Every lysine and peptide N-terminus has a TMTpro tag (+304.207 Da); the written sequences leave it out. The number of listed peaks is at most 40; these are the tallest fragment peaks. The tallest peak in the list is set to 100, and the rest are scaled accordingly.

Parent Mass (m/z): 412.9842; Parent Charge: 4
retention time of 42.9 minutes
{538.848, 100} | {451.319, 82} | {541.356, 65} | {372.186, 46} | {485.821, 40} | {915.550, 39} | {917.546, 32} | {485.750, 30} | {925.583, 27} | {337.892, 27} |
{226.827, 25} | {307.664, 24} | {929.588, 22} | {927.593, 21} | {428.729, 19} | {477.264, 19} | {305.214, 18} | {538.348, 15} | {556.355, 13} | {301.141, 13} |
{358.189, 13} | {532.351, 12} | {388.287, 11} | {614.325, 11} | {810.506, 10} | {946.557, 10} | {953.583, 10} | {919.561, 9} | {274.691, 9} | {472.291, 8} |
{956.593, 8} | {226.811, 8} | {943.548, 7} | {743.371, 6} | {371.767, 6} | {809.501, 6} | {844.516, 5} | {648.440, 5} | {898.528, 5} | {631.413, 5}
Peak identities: 451.32 (y1); 372.19 (b4^2+); 485.75 (b6^2+); 307.66 (b3^2+); 428.73 (b5^2+); 477.26 (b2); 305.21 (whole tag); 614.33 (b3); 743.37 (b4)
Possible identities:
1) GDHELNEVK | 99%
Calculated mass: 1647.9077 Da; Error: -0.0 ppm; Bond coverage: 6 of 8; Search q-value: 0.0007; Residues whose order the peaks leave open: G1-D2, E7-V8

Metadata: The protein sample was treated with trypsin for digestion. Acquisition instrument: Orbitrap Fusion Lumos.